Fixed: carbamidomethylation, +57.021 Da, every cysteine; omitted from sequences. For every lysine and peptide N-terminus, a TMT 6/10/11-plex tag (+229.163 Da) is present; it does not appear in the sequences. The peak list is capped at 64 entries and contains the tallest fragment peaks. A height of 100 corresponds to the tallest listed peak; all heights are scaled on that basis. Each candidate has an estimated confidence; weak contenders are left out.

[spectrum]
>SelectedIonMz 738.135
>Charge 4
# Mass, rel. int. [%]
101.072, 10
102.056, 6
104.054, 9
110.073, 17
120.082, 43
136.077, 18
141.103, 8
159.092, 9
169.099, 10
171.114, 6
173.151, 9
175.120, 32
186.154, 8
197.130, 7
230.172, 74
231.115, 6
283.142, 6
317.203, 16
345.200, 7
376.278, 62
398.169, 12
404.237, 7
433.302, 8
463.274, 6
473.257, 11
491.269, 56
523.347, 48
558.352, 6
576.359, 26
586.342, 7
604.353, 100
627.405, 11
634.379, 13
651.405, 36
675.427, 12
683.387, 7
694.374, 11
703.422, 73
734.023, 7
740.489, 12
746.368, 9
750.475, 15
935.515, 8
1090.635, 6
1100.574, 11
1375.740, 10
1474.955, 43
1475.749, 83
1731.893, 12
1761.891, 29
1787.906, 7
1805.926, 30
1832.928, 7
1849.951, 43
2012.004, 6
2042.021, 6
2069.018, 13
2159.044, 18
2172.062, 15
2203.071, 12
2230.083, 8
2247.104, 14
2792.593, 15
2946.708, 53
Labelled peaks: none made
Shortlist: none found
Precursor neutral mass: 2948.511 Da

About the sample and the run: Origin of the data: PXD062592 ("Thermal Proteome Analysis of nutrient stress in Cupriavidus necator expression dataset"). The sample is from Cupriavidus necator H16. Sample conditions: strain: H16; material: cells. enzyme=trypsin. Analysis was carried out on Q Exactive. Where isotope peaks gave a fragment's charge, it was converted to its singly charged m/z.